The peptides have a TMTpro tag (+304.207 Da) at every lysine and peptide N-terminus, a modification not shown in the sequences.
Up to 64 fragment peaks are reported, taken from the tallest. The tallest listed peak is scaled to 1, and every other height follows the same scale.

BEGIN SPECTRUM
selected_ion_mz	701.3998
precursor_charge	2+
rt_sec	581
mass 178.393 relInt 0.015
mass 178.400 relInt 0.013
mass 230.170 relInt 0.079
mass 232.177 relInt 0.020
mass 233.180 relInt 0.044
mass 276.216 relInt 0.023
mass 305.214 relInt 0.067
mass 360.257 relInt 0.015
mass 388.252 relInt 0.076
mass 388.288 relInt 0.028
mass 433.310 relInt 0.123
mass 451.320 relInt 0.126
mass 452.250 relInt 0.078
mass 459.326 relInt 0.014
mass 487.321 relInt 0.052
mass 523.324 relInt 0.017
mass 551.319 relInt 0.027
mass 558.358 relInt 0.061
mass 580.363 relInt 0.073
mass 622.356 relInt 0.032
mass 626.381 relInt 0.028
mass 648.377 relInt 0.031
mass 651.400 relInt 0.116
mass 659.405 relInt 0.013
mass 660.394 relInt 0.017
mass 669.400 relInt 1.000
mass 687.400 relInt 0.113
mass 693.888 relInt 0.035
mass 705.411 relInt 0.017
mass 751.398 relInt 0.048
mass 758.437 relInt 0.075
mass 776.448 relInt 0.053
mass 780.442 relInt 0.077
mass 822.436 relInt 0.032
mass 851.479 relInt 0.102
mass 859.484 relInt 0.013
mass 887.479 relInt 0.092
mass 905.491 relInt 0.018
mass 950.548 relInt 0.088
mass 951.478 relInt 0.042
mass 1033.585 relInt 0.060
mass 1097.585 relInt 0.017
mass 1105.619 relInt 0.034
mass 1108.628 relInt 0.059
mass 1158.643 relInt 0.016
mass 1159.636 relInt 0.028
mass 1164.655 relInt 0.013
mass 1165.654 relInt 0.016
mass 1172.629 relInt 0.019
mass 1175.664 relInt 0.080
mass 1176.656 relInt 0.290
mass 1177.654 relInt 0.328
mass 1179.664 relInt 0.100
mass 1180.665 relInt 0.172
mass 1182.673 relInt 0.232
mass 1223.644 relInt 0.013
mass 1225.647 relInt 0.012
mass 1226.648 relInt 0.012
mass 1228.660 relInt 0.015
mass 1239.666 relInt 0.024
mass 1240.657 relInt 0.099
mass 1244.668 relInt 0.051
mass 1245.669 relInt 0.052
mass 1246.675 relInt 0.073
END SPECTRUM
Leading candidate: M(ox)VAEAEK (99%)
Calculated monoisotopic mass: 1400.7830 Da; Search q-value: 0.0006
Peaks accounted for:
669.400 prec-CH4SO++
451.320 y1+
433.310 y1-H2O+
651.400 y3+
687.400 b4-CH4SO+
851.479 y5+
887.479 b6-CH4SO+
950.548 y6+
452.250 b1+
780.442 y4+
758.437 b5-CH4SO+
580.363 y2+
305.214 cleaved tag
558.358 b3-CH4SO+
487.321 b2-CH4SO+
751.398 b4+
951.478 b6+
622.356 b3+
822.436 b5+
551.319 b2+
523.324 a2+

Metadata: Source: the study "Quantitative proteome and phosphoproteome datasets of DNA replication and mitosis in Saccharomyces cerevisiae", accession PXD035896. The biological source of the sample is Saccharomyces cerevisiae. The study profiles proteome and phosphoproteome changes during S-phase progression and mitotic arrest in budding yeast. Triplicate cultures were synchronized in G1 with alpha factor and released into fresh medium (harvested at 30 and 40 min, early and late S-phase) or into nocodazole (harvested at 90 min, mitotic arrest). Samples were multiplexed with TMT isobaric tags. Conditions of this sample: strain: W303; material: cells; genotype: wild type; medium: YEPD (yeast extract, peptone, glucose); method: TMT isobaric labelling. Protease used: trypsin. How were the ions fragmented? By HCD.